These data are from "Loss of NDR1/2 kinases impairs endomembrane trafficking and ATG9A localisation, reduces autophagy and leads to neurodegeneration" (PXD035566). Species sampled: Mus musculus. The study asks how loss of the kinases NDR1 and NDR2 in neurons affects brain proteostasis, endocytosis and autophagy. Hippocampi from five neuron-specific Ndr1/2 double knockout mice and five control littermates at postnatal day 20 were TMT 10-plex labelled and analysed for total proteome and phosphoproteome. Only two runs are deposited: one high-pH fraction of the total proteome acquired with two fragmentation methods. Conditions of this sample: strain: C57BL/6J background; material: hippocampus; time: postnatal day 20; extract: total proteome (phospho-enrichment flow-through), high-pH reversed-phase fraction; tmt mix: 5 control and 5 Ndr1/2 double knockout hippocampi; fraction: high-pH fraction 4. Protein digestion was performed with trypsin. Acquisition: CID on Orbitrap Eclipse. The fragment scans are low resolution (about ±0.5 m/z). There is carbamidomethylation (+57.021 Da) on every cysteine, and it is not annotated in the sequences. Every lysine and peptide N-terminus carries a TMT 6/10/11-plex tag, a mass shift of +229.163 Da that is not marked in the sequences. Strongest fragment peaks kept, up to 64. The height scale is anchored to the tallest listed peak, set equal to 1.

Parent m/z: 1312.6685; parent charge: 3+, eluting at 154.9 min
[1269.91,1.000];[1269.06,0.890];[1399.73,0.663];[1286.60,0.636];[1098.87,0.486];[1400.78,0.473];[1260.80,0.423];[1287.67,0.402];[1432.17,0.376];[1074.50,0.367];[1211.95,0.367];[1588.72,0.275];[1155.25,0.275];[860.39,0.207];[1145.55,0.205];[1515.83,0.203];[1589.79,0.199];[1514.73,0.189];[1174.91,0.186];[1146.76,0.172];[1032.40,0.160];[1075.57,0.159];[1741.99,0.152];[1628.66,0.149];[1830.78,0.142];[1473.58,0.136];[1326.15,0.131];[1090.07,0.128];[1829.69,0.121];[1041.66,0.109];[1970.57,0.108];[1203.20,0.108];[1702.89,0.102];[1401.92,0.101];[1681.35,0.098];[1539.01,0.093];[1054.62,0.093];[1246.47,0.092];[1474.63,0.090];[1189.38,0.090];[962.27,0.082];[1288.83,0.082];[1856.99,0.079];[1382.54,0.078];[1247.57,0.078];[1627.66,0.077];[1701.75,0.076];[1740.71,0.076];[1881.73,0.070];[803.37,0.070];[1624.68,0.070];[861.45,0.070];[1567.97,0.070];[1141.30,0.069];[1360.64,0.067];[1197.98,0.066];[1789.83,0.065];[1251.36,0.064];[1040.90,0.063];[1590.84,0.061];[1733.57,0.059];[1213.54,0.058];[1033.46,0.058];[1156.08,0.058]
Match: EIGNCTQITNLDLQHNDLLDLPDTIGNLSSLNR [99%]
Chemical formula: C163[13C]4H276N47[15N]O59S
Intensity explained: 64%
Cleavages seen: 15 of 32
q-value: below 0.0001
Organism: Mus musculus
Order taken from the database: I2-Q7, L11-D12, Q14-N16, D17-L18, P22-D23, T24-I25, G26-N32
Assigned peaks:
[1269.91,1.000] none;[1269.06,0.890] b20^2;[1399.73,0.663] y13;[1286.60,0.636] y12;[1098.87,0.486] b17^2 or y29^3;[1400.78,0.473] y13+i;[1260.80,0.423] none;[1287.67,0.402] y12+i;[1432.17,0.376] b23^2;[1074.50,0.367] y10;[1211.95,0.367] b19^2;[1588.72,0.275] b12;[1155.25,0.275] b18^2;[860.39,0.207] y8;[1145.55,0.205] b8;[1515.83,0.203] y14+i;[1589.79,0.199] b12+i;[1514.73,0.189] y14;[1174.91,0.186] y21^2;[1146.76,0.172] none;[1032.40,0.160] b7;[1075.57,0.159] y10+i;[1741.99,0.152] none;[1628.66,0.149] none;[1830.78,0.142] none;[1473.58,0.136] none;[1326.15,0.131] b21^2;[1090.07,0.128] none;[1829.69,0.121] none;[1041.66,0.109] none;[1970.57,0.108] none;[1203.20,0.108] none;[1702.89,0.102] none;[1401.92,0.101] none;[1681.35,0.098] none;[1539.01,0.093] b25^2;[1054.62,0.093] none;[1246.47,0.092] b9;[1474.63,0.090] none;[1189.38,0.090] none;[962.27,0.082] none;[1288.83,0.082] none;[1856.99,0.079] none;[1382.54,0.078] none;[1247.57,0.078] b9+i;[1627.66,0.077] y15;[1701.75,0.076] b13;[1740.71,0.076] none;[1881.73,0.070] b32^2;[803.37,0.070] none;[1624.68,0.070] none;[861.45,0.070] y8+i;[1567.97,0.070] none;[1141.30,0.069] none;[1360.64,0.067] b10;[1197.98,0.066] none;[1789.83,0.065] y32^2;[1251.36,0.064] none;[1040.90,0.063] b16^2;[1590.84,0.061] none;[1733.57,0.059] none;[1213.54,0.058] none;[1033.46,0.058] b7+i;[1156.08,0.058] none